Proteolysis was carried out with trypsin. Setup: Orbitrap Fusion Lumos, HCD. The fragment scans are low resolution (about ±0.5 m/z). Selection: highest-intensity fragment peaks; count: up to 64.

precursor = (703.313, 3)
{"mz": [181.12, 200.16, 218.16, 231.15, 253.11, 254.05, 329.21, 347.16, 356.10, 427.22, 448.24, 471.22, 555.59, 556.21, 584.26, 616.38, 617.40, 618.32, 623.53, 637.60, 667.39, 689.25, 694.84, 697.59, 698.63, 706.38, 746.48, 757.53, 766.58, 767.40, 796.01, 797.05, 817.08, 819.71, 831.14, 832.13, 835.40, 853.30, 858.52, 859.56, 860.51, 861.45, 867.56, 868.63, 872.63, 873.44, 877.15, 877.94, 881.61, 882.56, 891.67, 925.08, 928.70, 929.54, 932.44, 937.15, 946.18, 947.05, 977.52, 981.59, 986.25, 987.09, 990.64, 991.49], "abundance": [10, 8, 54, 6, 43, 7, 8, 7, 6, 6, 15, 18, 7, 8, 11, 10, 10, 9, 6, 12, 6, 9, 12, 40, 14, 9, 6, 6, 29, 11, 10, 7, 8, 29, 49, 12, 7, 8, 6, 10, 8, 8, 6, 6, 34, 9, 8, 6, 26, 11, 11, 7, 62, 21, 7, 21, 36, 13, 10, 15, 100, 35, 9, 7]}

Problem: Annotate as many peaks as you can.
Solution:
| m/z | ion |
|---|---|
| 200.16 | y2-H2O |
| 218.16 | y2 |
| 253.11 | b2 |
| 329.21 | y3-H2O |
| 347.16 | y3 |
| 356.10 | b3 |
| 427.22 | b7++ |
| 448.24 | y4 |
| 471.22 | b4 |
| 584.26 | b5 |
| 637.60 | b10++ |
| 697.59 | p-H2O+++ |
| 706.38 | y6 |
| 757.53 | b12-H2O++ |
| 766.58 | b12++ |
| 819.71 | y13++ |
| 831.14 | b13++ |
| 853.30 | b7 |
| 872.63 | b14-H2O++ |
| 877.15 | y14++ |
| 881.61 | b14++ |
| 928.70 | y15++ |
| 937.15 | b15-H2O++ |
| 946.18 | b15++ |
| 981.59 | b16++ |
| 986.25 | y16++ |

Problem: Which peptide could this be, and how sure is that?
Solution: {"HDCDLLREQYEEETEAK": "99%"}

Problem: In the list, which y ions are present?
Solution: y2, y3, y4, y6, y13, y14, y15 and y16.